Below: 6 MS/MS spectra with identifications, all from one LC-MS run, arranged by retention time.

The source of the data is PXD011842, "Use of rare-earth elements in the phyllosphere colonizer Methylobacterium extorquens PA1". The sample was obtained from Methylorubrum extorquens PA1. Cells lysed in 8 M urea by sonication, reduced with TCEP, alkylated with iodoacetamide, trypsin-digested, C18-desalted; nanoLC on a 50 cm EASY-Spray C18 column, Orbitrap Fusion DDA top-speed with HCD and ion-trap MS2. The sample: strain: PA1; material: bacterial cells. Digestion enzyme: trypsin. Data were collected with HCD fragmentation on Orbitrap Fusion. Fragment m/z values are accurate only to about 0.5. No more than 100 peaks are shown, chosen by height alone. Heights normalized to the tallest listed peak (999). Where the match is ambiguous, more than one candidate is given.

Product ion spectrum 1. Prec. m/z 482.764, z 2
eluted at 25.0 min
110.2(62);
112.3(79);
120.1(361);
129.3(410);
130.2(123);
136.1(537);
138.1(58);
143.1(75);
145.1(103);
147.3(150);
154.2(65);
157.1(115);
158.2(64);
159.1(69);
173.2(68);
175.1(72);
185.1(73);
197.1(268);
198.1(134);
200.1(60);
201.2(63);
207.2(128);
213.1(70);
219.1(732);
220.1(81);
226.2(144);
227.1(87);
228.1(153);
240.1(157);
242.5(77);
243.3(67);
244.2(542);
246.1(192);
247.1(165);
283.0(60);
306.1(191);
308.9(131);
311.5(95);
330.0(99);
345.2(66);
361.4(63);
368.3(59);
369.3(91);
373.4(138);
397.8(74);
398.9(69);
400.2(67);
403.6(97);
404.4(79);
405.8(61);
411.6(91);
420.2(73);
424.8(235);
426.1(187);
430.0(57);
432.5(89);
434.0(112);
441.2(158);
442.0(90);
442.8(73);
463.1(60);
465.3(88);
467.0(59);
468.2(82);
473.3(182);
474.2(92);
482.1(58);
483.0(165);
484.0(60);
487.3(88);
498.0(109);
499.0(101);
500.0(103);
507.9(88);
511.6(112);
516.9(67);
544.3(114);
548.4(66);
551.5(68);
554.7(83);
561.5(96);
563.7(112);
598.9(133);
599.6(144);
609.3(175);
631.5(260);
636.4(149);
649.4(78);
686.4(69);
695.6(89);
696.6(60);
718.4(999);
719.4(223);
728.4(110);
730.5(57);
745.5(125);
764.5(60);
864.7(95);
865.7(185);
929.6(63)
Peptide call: VFSSAQVAR, 99%
Annotation: 120.1 = immonium F; 157.1 = y1-H2O; 175.1 = y1; 219.1 = a2; 228.1 = y2-H2O; 246.1 = y2; 306.1 = a3; 345.2 = y3; 473.3 = y4; 544.3 = y5; 631.5 = y6; 718.4 = y7

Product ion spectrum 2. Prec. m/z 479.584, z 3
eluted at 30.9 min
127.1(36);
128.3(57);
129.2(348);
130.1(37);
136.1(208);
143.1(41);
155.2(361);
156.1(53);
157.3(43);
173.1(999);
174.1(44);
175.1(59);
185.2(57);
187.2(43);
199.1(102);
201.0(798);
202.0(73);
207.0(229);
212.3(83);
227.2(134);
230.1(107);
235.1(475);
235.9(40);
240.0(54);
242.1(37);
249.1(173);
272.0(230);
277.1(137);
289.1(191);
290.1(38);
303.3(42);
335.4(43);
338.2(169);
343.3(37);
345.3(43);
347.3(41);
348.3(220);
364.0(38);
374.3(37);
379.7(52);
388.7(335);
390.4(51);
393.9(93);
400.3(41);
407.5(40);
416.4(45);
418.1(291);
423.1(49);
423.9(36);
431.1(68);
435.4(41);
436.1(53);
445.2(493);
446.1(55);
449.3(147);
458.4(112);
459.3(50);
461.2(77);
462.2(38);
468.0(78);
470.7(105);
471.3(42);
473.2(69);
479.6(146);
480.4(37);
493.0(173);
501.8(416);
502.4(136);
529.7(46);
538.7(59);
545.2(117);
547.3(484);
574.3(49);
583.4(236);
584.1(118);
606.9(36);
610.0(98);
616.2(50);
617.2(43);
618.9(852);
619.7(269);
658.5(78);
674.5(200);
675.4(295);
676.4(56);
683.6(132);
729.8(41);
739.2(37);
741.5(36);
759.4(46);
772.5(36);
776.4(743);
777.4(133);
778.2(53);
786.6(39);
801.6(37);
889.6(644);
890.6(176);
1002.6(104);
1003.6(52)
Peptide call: AEAYILTKEEGGR, 99%
Annotation: 136.1 = immonium Y; 173.1 = a2; 175.1 = y1; 201.0 = b2; 289.1 = y3; 338.2 = y6(2+); 388.7 = y7(2+); 418.1 = y4; 445.2 = y8(2+); 493.0 = y9-H2O(2+); 501.8 = y9(2+); 547.3 = y5; 583.4 = y10(2+); 610.0 = y11-H2O(2+); 618.9 = y11(2+); 674.5 = y12-H2O(2+); 675.4 = y6; 676.4 = y6 13C; 683.6 = y12(2+); 776.4 = y7; 777.4 = y7 13C; 889.6 = y8; 1002.6 = y9; 1003.6 = y9 13C

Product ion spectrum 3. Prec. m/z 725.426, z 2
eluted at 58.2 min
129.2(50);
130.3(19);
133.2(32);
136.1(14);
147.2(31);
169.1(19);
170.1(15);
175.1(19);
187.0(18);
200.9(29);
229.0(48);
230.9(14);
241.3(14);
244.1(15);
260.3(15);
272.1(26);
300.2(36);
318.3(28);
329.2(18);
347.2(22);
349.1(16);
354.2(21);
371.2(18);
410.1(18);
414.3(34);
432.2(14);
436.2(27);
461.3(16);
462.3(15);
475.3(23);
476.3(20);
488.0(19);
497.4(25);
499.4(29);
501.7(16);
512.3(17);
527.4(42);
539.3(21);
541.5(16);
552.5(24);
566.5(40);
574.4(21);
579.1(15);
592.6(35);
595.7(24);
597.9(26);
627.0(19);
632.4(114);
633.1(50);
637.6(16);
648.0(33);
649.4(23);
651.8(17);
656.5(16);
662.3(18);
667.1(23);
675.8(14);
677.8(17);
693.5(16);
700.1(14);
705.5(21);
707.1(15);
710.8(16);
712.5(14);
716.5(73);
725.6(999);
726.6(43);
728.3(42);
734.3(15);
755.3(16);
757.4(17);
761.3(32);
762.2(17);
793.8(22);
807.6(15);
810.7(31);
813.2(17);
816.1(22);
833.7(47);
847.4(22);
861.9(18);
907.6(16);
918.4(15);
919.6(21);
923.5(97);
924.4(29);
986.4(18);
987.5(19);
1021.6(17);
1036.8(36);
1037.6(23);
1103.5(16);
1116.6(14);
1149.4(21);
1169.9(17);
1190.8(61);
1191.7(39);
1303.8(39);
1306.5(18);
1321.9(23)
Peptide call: GEARPLEGLPLGIK, 90%
Annotation: 129.2 = y1-H2O; 147.2 = y1; 169.1 = b2-H2O; 187.0 = b2; 260.3 = y2; 414.3 = b4; 527.4 = y5; 632.4 = y12(2+); 716.5 = precursor-H2O(2+); 923.5 = b9; 924.4 = b9 13C; 1036.8 = y10; 1190.8 = b12; 1191.7 = b12 13C; 1303.8 = b13

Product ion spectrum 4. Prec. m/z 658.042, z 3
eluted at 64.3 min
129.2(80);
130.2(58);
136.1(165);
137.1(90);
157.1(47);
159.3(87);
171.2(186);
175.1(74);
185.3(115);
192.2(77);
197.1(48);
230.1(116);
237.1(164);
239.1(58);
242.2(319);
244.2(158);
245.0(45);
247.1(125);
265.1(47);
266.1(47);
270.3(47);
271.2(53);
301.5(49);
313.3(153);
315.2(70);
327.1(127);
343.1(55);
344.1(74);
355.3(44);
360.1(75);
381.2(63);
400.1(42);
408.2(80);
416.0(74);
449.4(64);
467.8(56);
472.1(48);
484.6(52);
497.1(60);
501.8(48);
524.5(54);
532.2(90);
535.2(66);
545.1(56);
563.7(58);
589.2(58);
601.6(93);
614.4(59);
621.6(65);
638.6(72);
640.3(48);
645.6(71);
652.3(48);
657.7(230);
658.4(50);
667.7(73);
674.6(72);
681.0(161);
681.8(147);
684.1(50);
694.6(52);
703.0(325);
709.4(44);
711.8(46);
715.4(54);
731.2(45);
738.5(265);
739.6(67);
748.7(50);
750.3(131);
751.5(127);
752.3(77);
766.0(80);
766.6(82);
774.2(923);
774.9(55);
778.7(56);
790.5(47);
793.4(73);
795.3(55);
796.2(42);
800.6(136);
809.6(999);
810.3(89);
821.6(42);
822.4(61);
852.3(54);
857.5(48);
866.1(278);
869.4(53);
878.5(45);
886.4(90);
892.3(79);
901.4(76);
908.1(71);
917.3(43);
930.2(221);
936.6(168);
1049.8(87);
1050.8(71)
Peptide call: LGALAAAEVIEHIGARPQR, 99%
Annotation: 171.2 = b2; 175.1 = y1; 242.2 = b3; 532.2 = y9(2+); 601.6 = y17(3+); 703.0 = y12(2+); 738.5 = y13(2+); 774.2 = y14(2+); 800.6 = y15-H2O(2+); 809.6 = y15(2+); 866.1 = y16(2+); 930.2 = y18(2+)

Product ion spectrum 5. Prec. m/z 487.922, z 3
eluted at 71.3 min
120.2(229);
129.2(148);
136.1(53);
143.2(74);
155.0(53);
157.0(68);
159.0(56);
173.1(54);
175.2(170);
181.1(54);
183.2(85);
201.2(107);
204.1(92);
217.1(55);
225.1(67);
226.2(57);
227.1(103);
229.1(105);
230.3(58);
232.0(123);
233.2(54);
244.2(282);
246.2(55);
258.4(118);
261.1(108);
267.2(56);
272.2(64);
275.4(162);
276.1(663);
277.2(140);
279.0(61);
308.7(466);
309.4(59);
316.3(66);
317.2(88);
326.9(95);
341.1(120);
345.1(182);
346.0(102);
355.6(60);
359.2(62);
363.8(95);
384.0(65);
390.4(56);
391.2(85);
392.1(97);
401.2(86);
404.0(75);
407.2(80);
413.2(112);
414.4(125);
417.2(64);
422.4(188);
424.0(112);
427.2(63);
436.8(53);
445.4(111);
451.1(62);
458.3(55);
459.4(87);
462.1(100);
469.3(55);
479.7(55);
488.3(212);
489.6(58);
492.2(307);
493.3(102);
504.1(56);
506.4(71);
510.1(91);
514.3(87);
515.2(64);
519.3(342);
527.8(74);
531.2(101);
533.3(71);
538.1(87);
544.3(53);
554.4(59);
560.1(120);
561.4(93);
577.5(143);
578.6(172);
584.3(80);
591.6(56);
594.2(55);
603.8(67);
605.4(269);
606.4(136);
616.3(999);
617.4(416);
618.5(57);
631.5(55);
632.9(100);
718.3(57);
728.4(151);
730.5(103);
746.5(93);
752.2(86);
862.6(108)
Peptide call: C[+57.0215]AIFLLQPGADTR, 99%
Annotation: 120.2 = immonium F; 175.2 = y1; 204.1 = a2; 232.0 = b2; 276.1 = y2; 308.7 = y6(2+); 317.2 = a3; 345.1 = b3; 391.2 = y3; 424.0 = b7(2+); 462.1 = y4; 492.2 = b4; 493.3 = b4 13C; 519.3 = y5; 605.4 = b5; 606.4 = b5 13C; 616.3 = y6; 617.4 = y6 13C; 718.3 = b6

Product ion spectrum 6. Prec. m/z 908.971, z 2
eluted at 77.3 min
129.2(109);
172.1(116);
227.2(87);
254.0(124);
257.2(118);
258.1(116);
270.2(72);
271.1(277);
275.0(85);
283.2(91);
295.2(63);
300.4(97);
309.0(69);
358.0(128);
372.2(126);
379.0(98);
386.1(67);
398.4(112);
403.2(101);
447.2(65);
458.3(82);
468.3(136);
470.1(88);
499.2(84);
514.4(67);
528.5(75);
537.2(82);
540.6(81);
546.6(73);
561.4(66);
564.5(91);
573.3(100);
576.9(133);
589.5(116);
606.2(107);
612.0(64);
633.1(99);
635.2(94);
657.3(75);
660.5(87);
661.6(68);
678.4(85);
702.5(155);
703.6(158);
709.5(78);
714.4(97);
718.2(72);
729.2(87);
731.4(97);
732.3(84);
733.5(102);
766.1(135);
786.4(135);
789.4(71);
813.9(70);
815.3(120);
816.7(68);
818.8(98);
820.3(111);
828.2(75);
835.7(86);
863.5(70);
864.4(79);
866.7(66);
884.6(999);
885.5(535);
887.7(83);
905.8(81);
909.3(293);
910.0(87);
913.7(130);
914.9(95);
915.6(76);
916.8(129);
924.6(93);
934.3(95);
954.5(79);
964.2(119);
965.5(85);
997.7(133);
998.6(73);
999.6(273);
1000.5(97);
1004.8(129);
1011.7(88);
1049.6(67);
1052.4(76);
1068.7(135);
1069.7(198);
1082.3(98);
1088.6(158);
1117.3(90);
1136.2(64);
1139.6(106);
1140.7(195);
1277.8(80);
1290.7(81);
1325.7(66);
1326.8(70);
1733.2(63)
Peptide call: ASYGLWAALPGQGAVAER, 90%
Annotation: 379.0 = b4; 528.5 = y5-NH3; 561.4 = y12-H2O(2+); 660.5 = b6-H2O; 678.4 = b6; 731.4 = b7-H2O; 820.3 = b8; 866.7 = y9-H2O; 884.6 = y9; 885.5 = y9 13C; 915.6 = b9-H2O; 997.7 = y10; 998.6 = y10 13C; 1068.7 = y11; 1069.7 = b11-H2O; 1139.6 = y12; 1326.8 = b14-NH3